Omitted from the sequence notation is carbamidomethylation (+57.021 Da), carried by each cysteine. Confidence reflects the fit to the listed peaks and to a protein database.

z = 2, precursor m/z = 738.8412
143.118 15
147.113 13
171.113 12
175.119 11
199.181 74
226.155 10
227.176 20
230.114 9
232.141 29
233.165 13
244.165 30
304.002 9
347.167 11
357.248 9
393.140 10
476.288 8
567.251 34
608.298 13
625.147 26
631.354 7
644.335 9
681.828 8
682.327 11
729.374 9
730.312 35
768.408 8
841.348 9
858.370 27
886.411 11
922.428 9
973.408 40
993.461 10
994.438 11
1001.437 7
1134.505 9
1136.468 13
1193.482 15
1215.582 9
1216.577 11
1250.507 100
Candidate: LLGGYDQYGYDGR, probability 99%
Mods: none
Calculated monoisotopic mass: 1475.6681 Da
Matched intensity: 63%
Cleavages seen: 10 of 12
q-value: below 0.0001
Order not shown by the fragments: G9-Y10
Labelled peaks: 143.118 int LG-CO; 171.113 int LG; 175.119 y1; 199.181 a2; 227.176 b2; 232.141 y2; 347.167 y3; 393.140 int GGYD; 567.251 y5; 730.312 y6; 841.348 y7-NH3; 858.370 y7; 973.408 y8; 1136.468 y9; 1193.482 y10; 1250.507 y11

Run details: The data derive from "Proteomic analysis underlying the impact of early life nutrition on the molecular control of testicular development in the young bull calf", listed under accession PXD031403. The sample comes from Bos taurus. Protease used: trypsin. For these measurements the instrument was Q Exactive and fragmentation was done by HCD.